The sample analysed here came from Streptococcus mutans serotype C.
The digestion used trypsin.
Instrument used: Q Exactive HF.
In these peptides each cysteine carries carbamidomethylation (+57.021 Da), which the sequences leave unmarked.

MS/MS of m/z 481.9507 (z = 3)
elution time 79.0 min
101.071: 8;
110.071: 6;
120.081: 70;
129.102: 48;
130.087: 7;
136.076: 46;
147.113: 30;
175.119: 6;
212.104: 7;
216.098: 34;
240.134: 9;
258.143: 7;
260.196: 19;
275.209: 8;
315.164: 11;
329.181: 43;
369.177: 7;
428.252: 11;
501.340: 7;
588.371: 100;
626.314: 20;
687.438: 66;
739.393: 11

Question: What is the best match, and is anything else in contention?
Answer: EKEVSALVSQLLK, probability 0.99

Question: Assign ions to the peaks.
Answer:
m/z 147.113: y1+
m/z 260.196: y2+
m/z 501.340: y4+
m/z 588.371: y5+
m/z 687.438: y6+
m/z 258.143: b2+
m/z 129.102: y1-H2O+
m/z 130.087: y1-NH3+
m/z 240.134: b2-H2O+
m/z 369.177: b3-H2O+
m/z 626.314: b6-H2O+
m/z 739.393: b7-H2O+
m/z 216.098: int SQ
m/z 315.164: int VSQ
m/z 329.181: int SQL
m/z 428.252: int LVSQ
m/z 101.071: Imm-Q

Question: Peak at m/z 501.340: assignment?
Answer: m/z 501.340 represents y4+, namely the last 4 residues (QLLK), charge 1+.